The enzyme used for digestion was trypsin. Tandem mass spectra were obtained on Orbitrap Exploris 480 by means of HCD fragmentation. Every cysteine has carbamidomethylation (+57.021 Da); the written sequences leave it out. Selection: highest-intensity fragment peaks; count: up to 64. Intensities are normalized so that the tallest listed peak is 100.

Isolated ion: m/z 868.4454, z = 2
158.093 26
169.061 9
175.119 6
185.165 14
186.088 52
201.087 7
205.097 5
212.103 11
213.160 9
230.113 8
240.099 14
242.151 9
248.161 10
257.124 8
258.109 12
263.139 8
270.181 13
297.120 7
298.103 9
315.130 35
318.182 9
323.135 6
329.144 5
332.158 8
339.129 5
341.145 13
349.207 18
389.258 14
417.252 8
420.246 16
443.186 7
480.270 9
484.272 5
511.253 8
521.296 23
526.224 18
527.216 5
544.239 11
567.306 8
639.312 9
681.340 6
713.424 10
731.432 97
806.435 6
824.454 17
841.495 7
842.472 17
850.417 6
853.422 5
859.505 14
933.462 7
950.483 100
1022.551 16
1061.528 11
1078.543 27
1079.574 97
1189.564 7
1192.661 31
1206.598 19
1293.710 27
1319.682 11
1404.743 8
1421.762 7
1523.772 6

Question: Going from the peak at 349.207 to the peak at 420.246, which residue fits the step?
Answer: With a residue mass of 71.037, alanine (A) matches the gap of 71.039.

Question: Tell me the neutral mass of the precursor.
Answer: Mass (neutral) 1734.876 Da, computed as (m/z − 1.00728) × 2.

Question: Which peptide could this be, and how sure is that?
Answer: NAEQTLGYQPLTATTK
Confidence: confident, 99%

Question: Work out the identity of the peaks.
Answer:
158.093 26 a2
169.061 9 b2-NH3
175.119 6 ?
185.165 14 ?
186.088 52 b2
201.087 7 int. AE
205.097 5 ?
212.103 11 int. QT-H2O
213.160 9 ?
230.113 8 int. QT
240.099 14 int. EQ-H2O
242.151 9 ?
248.161 10 y2
257.124 8 ?
258.109 12 int. EQ
263.139 8 ?
270.181 13 ?
297.120 7 b3-H2O
298.103 9 b3-NH3
315.130 35 b3
318.182 9 ?
323.135 6 ?
329.144 5 int. AEQ
332.158 8 ?
339.129 5 ?
341.145 13 ?
349.207 18 y3
389.258 14 ?
417.252 8 ?
420.246 16 y4
443.186 7 b4
480.270 9 ?
484.272 5 ?
511.253 8 ?
521.296 23 y5
526.224 18 b5-H2O
527.216 5 b5-NH3
544.239 11 b5
567.306 8 ?
639.312 9 b6-H2O
681.340 6 ?
713.424 10 y7-H2O
731.432 97 y7
806.435 6 ?
824.454 17 ?
841.495 7 ?
842.472 17 y8-NH3
850.417 6 ?
853.422 5 ?
859.505 14 ?
933.462 7 ?
950.483 100 ?
1022.551 16 y9
1061.528 11 ?
1078.543 27 ?
1079.574 97 y10
1189.564 7 ?
1192.661 31 y11
1206.598 19 ?
1293.710 27 y12
1319.682 11 ?
1404.743 8 y13-NH3
1421.762 7 y13
1523.772 6 ?

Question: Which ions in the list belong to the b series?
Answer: b2, b3, b4 and b5.

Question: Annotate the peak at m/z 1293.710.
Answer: m/z 1293.710 = y12; the last 12 residues (TLGYQPLTATTK), charge 1+.

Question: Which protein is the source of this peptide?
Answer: SAM domain-containing protein (A0A8R2C6Q3), residues 778 to 793 (other genes whose proteins hold it: 13).